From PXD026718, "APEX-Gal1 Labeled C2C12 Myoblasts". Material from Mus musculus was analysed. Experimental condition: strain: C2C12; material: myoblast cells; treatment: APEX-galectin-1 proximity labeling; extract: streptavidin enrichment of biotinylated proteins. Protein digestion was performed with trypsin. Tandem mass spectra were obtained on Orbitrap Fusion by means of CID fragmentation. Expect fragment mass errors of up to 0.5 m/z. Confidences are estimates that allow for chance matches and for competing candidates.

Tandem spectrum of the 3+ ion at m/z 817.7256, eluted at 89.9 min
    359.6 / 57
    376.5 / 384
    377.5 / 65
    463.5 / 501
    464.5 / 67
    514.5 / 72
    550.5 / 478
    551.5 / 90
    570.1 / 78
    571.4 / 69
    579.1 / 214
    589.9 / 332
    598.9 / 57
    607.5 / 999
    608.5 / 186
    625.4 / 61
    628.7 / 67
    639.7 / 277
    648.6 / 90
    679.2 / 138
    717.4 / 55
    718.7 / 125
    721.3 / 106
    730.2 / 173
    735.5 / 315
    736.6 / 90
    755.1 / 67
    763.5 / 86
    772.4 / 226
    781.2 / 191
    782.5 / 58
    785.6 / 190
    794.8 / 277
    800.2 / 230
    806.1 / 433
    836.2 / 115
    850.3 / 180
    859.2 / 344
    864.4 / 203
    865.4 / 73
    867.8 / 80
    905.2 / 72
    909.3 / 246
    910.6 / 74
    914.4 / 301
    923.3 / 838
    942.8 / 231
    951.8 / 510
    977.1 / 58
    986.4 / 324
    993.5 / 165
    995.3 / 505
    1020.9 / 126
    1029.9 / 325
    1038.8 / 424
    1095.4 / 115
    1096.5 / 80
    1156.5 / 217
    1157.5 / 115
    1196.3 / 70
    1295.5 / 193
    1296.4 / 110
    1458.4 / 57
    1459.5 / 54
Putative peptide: VAHSDDGVQWTVYEEQGSSK(+229.16)
P(correct): 0.99
Modifications: a TMT 6/10/11-plex tag on K20 | Molecular formula: C103[13C]4H160N27[15N]O38 | Intensity explained: 77% | Cleavages seen: 13 of 19 | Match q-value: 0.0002 | Source protein: Lactadherin (Mfge8, P21956) | Residues: 399-418 | Species: Mus musculus | Measured neutral mass: 2450.155 Da
Marked peaks: y1 = 376.5, y2 = 463.5, y3 = 550.5, y4 = 607.5, y5 = 735.5, y6 = 864.4, y7 = 993.5, y8 = 1156.5, y8 2+ = 579.1, y9 2+ = 628.7, y10 2+ = 679.2, y12 2+ = 836.2, y14 2+ = 914.4, b6 = 625.4, b8 = 781.2, b9 = 909.3, b10 = 1095.4, b11 2+ = 598.9, b12 = 1295.5, b12 2+ = 648.6, b13 2+ = 730.2, b14 2+ = 794.8, b15 2+ = 859.2, b16 2+ = 923.3, b17 2+ = 951.8, b18 2+ = 995.3, b19 2+ = 1038.8, y5-H2O = 717.4, y14-H2O 2+ = 905.2, b11-H2O 2+ = 589.9, b12-H2O 2+ = 639.7, b14-H2O 2+ = 785.6, b15-H2O 2+ or b15-NH3 2+ = 850.3, y1 M+1 = 377.5, y2 M+1 = 464.5, y3 M+1 = 551.5, y4 M+1 = 608.5, y5 M+1 = 736.6, y6 M+1 = 865.4, b10 M+1 = 1096.5, y8 M+1 = 1157.5, b12 M+1 = 1296.4